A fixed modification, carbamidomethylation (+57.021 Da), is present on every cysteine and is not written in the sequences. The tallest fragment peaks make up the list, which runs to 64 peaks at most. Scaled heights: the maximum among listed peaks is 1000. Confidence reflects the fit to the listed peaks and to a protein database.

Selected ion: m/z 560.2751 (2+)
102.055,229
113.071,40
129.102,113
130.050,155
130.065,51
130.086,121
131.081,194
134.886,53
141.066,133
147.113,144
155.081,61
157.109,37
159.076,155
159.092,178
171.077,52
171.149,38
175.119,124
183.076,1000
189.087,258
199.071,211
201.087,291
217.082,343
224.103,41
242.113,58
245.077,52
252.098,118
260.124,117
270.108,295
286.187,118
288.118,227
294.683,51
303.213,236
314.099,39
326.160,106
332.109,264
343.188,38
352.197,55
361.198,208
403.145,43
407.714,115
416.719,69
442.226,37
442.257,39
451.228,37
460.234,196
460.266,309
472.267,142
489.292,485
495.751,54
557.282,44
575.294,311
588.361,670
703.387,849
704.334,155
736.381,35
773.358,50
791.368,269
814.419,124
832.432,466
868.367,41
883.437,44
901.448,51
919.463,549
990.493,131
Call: (+42.01)-SASEDVWRK, high
Mods: acetylation on the N-terminus | Theoretical neutral mass: 1118.5356 Da | Matched intensity: 80% | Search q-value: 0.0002 | Protein: Sulfotransferase 1B1 (Sult1b1, Q9QWG7) | Residues: 2-10 | Precursor neutral mass: 1118.536 Da | Stretches of unproven order: none
Interpreted peaks: {"a1": 102.055, "y1-H2O": 129.102, "b1": 130.050, "y1-NH3": 130.086, "int(AS-CO)": 131.081, "int(AS-H2O)": 141.066, "y1": 147.113, "int(AS)": 159.076, "imm(W)": 159.092, "b2-H2O": 183.076, "int(SE-CO)": 189.087, "int(SE-H2O)": 199.071, "b2": 201.087, "int(SE)": 217.082, "int(ED)": 245.077, "a3": 260.124, "b3-H2O": 270.108, "y2-NH3": 286.187, "b3": 288.118, "y4²⁺": 294.683, "y2": 303.213, "int(SED-H2O)": 314.099, "int(SED)": 332.109, "y5-H2O²⁺": 343.188, "y5²⁺": 352.197, "int(ASED)": 403.145, "y6-H2O²⁺": 407.714, "y6²⁺": 416.719, "int(VWR)": 442.257, "y7-H2O²⁺": 451.228, "y7²⁺": 460.234, "y3-NH3": 472.267, "y3": 489.292, "y8²⁺": 495.751, "int(DVWR)": 557.282, "y4": 588.361, "y5": 703.387, "y6-H2O": 814.419, "y6": 832.432, "y7-H2O": 901.448, "y7": 919.463, "y8": 990.493}

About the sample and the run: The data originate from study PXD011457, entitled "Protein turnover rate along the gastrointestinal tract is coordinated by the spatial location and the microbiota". Derived from Mus musculus. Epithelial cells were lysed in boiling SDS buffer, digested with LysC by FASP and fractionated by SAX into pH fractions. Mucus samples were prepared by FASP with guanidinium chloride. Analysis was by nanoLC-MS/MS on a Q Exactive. Sample conditions: treatment: germ-free. These are HCD spectra.